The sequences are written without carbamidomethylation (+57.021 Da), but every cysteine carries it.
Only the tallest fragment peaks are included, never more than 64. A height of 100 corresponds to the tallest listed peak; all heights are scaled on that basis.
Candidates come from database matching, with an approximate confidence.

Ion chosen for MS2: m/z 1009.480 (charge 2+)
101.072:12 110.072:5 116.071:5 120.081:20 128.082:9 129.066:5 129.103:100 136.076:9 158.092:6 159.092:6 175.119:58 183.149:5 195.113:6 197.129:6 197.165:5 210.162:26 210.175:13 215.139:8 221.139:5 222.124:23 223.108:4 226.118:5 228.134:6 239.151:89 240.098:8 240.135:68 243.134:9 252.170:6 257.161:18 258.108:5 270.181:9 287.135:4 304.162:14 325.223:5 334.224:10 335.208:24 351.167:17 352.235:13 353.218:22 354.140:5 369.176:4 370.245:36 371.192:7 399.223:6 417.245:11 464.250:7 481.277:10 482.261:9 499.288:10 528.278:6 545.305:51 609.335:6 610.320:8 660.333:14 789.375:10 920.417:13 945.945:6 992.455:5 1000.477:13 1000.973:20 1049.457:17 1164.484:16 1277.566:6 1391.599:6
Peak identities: 175.119 y1 +R, 304.162 y2 +E, 417.245 y3 +L, 545.305 y4 +Q, 660.333 y5 +D, 789.375 y6 +E, 920.417 y7 +M, 1049.457 y8 +E, 1164.484 y9 +D, 1277.566 y10 +L, 257.161 b2 +QK, 370.245 b3 +L, 499.288 b4 +E, 158.092 y1-17, 287.135 y2-17, 528.278 y4-17, 239.151 b2-18, 240.135 b2-17, 352.235 b3-18, 353.218 b3-17, 481.277 b4-18, 482.261 b4-17, 609.335 b5-18, 610.320 b5-17, 101.072 a1, 1000.477 p-18^2, 1000.973 p-17^2, 215.139 internal-LE-28, 228.134 internal-NL, 240.098 internal-EQ-18, 243.134 internal-LE, 258.108 internal-EQ, 371.192 internal-LEQ
Interpretation: QKLEQNLDEMEDQLER (prob. 99%)
Theoretical neutral mass: 2016.9422 Da | Matched intensity: 62% | Residues the ladder does not order: Q1-K2, Q5-N6

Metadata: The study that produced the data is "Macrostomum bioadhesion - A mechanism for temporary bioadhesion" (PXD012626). The biological source of the sample is Macrostomum lignano. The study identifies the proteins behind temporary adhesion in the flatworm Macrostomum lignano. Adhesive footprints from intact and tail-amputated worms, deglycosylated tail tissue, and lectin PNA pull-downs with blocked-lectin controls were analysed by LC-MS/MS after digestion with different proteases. enzyme=trypsin. Acquisition details: instrument Q Exactive, fragmentation HCD.